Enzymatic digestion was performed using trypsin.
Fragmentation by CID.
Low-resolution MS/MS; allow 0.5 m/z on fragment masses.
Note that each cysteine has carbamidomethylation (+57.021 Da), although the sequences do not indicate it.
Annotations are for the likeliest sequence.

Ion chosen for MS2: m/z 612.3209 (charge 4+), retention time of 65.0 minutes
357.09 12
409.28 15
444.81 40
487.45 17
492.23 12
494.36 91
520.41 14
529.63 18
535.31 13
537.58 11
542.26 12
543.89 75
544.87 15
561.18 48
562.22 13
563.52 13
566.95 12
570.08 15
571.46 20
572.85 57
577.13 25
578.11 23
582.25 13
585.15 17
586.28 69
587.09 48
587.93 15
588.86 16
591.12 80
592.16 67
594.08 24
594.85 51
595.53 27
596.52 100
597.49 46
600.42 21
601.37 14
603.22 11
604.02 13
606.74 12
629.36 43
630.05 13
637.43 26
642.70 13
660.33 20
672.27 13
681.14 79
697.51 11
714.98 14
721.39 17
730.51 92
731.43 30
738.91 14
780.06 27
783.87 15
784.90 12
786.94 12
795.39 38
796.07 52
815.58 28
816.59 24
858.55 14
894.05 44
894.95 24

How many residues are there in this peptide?
The peptide has 21 residues.

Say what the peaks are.
b6++: 409.28
b7++: 444.81
b8++: 494.36
b4: 542.26
y5: 561.18
y5 isotope: 562.22
y10++ or b14+++: 572.85
b15+++: 596.52
y11++: 637.43
y6: 660.33
y12++: 681.14
y13++: 730.51
y14++: 780.06
y15++: 815.58
b14++: 858.55
b15++: 894.05

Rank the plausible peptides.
{"RWQAFQAVVSEQREAVDSALR": 0.99}